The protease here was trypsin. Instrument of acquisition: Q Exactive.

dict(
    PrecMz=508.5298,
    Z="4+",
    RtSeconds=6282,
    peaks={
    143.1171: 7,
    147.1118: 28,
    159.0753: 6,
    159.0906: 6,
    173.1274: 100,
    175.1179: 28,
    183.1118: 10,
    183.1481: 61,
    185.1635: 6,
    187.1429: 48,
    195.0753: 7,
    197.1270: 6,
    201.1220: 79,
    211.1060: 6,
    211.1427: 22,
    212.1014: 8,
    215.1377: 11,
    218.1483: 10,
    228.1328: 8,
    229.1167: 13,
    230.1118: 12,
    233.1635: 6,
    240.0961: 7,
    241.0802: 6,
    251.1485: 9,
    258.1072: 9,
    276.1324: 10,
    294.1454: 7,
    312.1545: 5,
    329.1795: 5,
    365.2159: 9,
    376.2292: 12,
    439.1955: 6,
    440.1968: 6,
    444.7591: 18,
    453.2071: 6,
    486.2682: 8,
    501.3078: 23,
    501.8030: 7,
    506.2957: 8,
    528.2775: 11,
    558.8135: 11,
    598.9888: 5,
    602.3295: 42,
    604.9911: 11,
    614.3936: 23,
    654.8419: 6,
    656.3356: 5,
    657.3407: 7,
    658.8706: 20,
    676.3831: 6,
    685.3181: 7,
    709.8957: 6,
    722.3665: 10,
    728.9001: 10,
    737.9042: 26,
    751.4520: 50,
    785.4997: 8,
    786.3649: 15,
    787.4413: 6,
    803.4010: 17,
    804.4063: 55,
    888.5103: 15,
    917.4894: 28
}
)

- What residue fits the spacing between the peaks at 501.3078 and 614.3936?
  Gap: 113.0858 | Match: leucine or isoleucine (L/I) | Residue mass: 113.0841

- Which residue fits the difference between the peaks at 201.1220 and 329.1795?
  The residue mass of glutamine (Q) is 128.0586, which matches the gap of 128.0575.

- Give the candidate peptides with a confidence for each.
  SLQEVGTLSDLHHLNIVR, probability 0.99

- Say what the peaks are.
  y1: 175.12
y4: 501.31
y5: 614.39
y6: 751.45
y6^2: 376.23
y7: 888.51
y7^2: 444.76
y9^2: 558.81
y10^2: 602.33
y11^2: 658.87
y13^2: 737.90
y14^2: 787.44
b2: 201.12
b3: 329.18
y13-18^2: 728.90
b2-18: 183.11
b3-17: 312.15
a2: 173.13
int(GT): 159.08
int(TL-28): 187.14
int(TL-18): 197.13
int(EV-18): 211.11
int(TL): 215.14
int(LN): 228.13
int(EV): 229.12
int(QE-28): 230.11
int(QE-18): 240.10
int(LH): 251.15
int(QE): 258.11
int(SDLH): 453.21